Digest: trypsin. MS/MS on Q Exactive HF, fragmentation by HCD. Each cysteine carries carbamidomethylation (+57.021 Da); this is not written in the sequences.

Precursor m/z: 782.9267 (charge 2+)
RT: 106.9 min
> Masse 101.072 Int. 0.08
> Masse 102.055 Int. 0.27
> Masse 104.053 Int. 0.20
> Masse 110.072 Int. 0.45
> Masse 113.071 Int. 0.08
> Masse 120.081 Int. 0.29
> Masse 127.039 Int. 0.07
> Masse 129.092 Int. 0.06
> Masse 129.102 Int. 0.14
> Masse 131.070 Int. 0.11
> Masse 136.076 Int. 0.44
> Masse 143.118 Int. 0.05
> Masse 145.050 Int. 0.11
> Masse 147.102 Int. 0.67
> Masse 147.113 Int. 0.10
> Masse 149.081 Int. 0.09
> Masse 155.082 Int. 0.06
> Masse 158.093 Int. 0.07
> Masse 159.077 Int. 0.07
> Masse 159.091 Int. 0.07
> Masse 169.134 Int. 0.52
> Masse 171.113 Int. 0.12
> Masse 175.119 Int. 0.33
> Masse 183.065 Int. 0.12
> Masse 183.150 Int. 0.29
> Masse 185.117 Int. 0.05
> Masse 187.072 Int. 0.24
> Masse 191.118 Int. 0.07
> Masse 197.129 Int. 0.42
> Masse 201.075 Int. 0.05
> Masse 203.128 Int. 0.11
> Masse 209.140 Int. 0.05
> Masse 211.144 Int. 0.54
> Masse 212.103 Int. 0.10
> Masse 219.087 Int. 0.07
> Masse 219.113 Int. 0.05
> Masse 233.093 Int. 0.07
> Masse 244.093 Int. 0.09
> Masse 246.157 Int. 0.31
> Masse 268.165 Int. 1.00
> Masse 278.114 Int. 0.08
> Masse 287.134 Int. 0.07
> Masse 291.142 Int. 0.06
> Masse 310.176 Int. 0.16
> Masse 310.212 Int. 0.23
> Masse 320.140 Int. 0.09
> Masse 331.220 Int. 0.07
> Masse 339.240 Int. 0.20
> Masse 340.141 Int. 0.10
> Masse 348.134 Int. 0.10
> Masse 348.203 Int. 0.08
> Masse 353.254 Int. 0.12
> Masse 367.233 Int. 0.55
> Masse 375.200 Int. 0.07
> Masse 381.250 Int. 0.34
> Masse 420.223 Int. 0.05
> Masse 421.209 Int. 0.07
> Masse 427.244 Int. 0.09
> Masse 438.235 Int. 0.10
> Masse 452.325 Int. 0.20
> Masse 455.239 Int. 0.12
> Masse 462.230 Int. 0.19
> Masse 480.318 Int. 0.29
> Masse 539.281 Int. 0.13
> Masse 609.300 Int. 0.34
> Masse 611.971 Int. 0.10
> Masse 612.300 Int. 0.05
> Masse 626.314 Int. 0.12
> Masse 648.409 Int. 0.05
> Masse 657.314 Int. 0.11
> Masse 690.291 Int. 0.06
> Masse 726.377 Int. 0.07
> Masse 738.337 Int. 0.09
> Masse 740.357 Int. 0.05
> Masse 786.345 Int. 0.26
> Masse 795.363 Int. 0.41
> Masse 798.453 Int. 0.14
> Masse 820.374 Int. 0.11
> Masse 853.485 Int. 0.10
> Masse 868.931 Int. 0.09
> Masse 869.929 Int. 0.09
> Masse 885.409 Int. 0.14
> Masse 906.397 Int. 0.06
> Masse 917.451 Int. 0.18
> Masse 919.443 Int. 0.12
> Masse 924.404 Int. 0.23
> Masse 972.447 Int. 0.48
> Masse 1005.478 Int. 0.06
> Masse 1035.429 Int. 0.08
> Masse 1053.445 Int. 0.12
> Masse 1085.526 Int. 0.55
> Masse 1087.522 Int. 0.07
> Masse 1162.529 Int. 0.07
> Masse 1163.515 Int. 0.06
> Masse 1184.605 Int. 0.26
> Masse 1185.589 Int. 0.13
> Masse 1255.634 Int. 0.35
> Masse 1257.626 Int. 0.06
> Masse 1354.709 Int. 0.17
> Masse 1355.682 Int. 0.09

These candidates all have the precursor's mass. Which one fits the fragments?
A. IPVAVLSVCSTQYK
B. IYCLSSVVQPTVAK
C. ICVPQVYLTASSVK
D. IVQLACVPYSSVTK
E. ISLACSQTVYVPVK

Option A.

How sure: 0.99
Ions assigned: 147.113 = y1 +K, 310.176 = y2 +Y, 438.235 = y3 +Q, 539.281 = y4 +T, 626.314 = y5 +S, 786.345 = y6 +C, 885.409 = y7 +V, 972.447 = y8 +S, 1085.526 = y9 +L, 1184.605 = y10 +V, 1255.634 = y11 +A, 1354.709 = y12 +V, 726.377 = y13(2+) +P, 211.144 = b2 +IP, 310.212 = b3 +V, 381.250 = b4 +A, 480.318 = b5 +V, 129.102 = y1-H2O, 420.223 = y3-H2O, 421.209 = y3-NH3, 183.150 = a2, 353.254 = a4, 452.325 = a5, 268.165 = internal PVA, 367.233 = internal PVAV, 101.072 = imm Q, 136.076 = imm Y